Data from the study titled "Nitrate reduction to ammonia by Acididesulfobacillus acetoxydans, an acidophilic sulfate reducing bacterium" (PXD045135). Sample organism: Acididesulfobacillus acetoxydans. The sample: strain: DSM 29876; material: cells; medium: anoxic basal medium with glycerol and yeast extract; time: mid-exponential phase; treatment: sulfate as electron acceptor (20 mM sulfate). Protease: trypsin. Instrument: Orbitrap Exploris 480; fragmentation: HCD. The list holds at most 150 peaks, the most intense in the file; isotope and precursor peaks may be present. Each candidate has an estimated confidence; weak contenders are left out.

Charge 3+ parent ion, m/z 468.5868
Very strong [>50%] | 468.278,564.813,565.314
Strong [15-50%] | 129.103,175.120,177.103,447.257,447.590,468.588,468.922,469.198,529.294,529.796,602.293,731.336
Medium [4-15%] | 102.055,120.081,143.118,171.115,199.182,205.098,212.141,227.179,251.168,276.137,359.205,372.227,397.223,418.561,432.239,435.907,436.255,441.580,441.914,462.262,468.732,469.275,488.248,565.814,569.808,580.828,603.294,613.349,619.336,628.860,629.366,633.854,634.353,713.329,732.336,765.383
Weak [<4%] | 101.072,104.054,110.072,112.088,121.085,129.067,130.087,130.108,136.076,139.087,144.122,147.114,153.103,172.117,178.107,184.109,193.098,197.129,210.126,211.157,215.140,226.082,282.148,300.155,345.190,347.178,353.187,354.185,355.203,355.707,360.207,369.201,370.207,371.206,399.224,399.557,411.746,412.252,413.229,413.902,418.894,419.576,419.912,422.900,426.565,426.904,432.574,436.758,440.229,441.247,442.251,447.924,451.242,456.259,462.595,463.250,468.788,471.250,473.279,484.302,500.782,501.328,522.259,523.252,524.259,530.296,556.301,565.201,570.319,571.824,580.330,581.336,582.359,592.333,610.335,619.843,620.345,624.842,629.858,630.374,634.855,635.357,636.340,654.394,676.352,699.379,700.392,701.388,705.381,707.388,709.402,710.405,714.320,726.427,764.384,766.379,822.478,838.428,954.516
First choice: M(+15.99)KAGEQIEGLRR (99%)
Modified residues: oxidation on M1
Calculated monoisotopic mass: 1402.7351 Da
Error: +2.5 ppm
Cleavages seen: 6 of 11
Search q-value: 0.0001
From protein: ATP phosphoribosyltransferase (hisG, A0A8S0X069)
Peak annotations: immonium Q (101.072), immonium E (102.055), immonium M (104.054), immonium R-NH3 (112.088), y1 (175.120), b2-CH4SO (212.141), y4 2+ (251.168), b2 (276.137), int. IEG-H2O (282.148), int. IEG (300.155), b3 (347.178), y11 3+ (419.576), prec-CH4SO 3+ (447.257), prec-CH4SO 3+ isotope (447.590), prec-CH4SO 3+ 2nd isotope (447.924), int. EGLR (456.259), prec 3+ (468.588), prec 3+ isotope (468.922), y4-NH3 (484.302), y8 2+ (500.782), y4 (501.328), y9 2+ (529.294), y9 2+ isotope (529.796), y9 2+ 2nd isotope (530.296), y10-NH3 2+ (556.301), y10 2+ (564.813), y10 2+ isotope (565.314), y10 2+ 2nd isotope (565.814), y5-NH3 (613.349), y11 2+ (628.860), y11 2+ isotope (629.366), y6-NH3 (726.427)
Likely also present: GFENEPSR (2+, m/z 468.22): b2 (205.098), y3 (359.205), y4 (488.248), y5 (602.293), y6 (731.336)